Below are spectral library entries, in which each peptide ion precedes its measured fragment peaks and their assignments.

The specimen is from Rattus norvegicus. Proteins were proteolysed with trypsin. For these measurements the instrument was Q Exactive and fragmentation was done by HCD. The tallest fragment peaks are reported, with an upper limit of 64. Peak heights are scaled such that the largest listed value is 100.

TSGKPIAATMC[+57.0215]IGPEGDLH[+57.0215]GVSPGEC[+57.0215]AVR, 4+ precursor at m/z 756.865
897.413/100% = y17++|1031.492/73% = y10|
868.904/62% = y16++|875.401/51% = y8|
827.462/45% = b9|1102.535/41%|
788.368/38% = y7|958.501/35% = b10|
954.454/32% = y18++ isotope|726.406/31% = b8|
809.451/28% = b9-H2O|1225.575/25% = y11|
974.474/23% = y9|1118.534/22% = b11|
246.127/22%|1027.526/22%|
763.332/21%|1084.545/21%|
953.956/20% = y18++|1302.644/19%|
175.119/18% = y1|1033.970/16% = y19++|
613.288/15% = y11++|919.428/15%|
185.165/14%|282.180/14% = internal PIA|
504.238/13% = y14+++|820.379/13% = y15++|
655.380/12% = b7|186.124/12% = internal GK|
505.256/12% = y4|155.081/12% = internal GP|
603.302/11%|877.391/11%|
189.086/11% = b2|405.226/11% = b9-H2O++|
862.394/11%|590.252/11%|
706.306/11%|1085.520/10%|
810.445/10% = b9-NH3|845.411/10%|
201.123/10%|302.115/10%|
183.148/9%|213.159/9%|
447.234/9%|584.336/9% = b6|
414.231/9% = b9++|1045.486/9%|
310.174/9%|167.092/9%|
1006.439/8%|161.091/8% = a2|
579.600/8% = y16+++|1285.590/8%|
389.212/8%|670.328/8% = y12++ isotope|
1034.956/8%|1338.631/8%|
669.825/8% = y12++|940.475/8% = b10-H2O|
173.128/8%|569.258/7%
Match confidence: 0.90